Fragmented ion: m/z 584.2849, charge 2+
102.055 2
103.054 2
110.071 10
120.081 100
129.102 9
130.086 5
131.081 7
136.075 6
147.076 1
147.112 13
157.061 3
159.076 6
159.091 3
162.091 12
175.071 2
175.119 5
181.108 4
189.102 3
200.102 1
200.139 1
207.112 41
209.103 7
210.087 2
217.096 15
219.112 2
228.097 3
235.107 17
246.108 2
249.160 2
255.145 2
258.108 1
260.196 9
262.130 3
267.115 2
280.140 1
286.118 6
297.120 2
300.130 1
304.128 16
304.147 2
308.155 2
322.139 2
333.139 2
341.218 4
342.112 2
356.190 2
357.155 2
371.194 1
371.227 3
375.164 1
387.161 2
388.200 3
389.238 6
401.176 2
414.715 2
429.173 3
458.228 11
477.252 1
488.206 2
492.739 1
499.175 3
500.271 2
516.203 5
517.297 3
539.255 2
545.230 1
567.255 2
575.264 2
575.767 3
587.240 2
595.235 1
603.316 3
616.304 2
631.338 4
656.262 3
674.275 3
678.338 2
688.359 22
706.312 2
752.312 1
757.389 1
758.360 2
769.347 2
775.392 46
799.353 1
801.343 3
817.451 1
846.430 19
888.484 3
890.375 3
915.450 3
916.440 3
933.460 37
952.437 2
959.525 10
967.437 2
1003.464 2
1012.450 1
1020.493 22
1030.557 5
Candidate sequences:
* FSSASGNQEIK (confidence 99%)
Modifications: none
Formula: C49H78N14O19
Share of listed intensity explained: 73%
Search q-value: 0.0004
From protein: SH3 domain-binding glutamic acid-rich-like protein (LOC116303176, A0A6P8INB4)
Residues: 9-19
Stretches of unproven order: none
Matched peaks: 102.055 imm. E | 120.081 imm. F | 129.102 y1-H2O | 130.086 y1-NH3 | 131.081 internal-SA-CO | 147.076 internal-SS-CO | 147.112 y1 | 157.061 internal-SS-H2O | 159.076 internal-SA | 175.071 internal-SS | 207.112 a2 | 217.096 b2-H2O | 228.097 internal-SSA-H2O | 235.107 b2 | 246.108 internal-SSA | 258.108 internal-QE | 260.196 y2 | 300.130 internal-GNQ | 304.128 b3-H2O | 322.139 b3 | 333.139 internal-SSAS | 371.194 internal-QEI | 371.227 y3-H2O | 375.164 b4-H2O | 387.161 internal-SGNQ | 388.200 y7^2+ | 389.238 y3 | 414.715 y8-H2O^2+ | 429.173 internal-GNQE | 458.228 y9-H2O^2+ | 500.271 y4-NH3 | 517.297 y4 | 575.767 parent-NH3^2+ | 631.338 y5 | 688.359 y6 | 757.389 y7-H2O | 758.360 y7-NH3 | 775.392 y7 | 846.430 y8 | 915.450 y9-H2O | 916.440 y9-NH3 | 933.460 y9 | 1020.493 y10

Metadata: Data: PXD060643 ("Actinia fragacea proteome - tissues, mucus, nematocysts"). Sample species: Actinia fragacea. The sample: material: nematocysts; extract: SDT buffer protein extract, trypsin digest. The digestion used trypsin. Run on Q Exactive HF.